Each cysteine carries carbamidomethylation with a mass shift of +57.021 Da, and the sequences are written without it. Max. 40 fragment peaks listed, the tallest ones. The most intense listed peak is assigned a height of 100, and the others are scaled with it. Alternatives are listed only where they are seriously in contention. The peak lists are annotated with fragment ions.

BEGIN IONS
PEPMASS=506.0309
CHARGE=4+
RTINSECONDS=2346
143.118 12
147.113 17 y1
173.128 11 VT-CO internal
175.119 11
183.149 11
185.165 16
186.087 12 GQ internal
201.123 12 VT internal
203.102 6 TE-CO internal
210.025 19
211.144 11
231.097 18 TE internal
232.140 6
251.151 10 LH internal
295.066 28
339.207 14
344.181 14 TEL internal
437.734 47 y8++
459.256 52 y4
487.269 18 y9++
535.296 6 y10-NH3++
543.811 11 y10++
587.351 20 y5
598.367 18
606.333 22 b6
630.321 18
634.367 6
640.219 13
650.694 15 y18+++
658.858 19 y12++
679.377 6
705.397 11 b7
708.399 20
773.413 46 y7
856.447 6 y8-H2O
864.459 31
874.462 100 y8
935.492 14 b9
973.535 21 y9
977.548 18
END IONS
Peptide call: AGQLHVVTELVTGEKPNTK 0.99
Molecular formula: C88H149N25O29
Monoisotopic mass: 2020.0953 Da
Matched intensity: 66%
Bond coverage: 10 of 18
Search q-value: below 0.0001
From protein: Large ribosomal subunit protein uL4 (rplD, A0A9R0NR99)
Residues: 120-138
Taxon: Amycolatopsis mediterranei
Order not shown by the fragments: G2-V6, T8-E9, G13-E14, P16-T18

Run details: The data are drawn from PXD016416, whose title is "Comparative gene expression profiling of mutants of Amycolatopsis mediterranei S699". The sample was taken from Amycolatopsis mediterranei S699. Proteome profiling compares wild type Amycolatopsis mediterranei S699 with the mutant DCO#34, which produces 24-desmethylrifamycin B, at 42 h and 96 h of growth to study how rifamycin and its analog are made. A strain that does not produce the analog serves as negative control. Conditions of this sample: material: cells. Protease used: trypsin. Acquisition instrument: Q Exactive.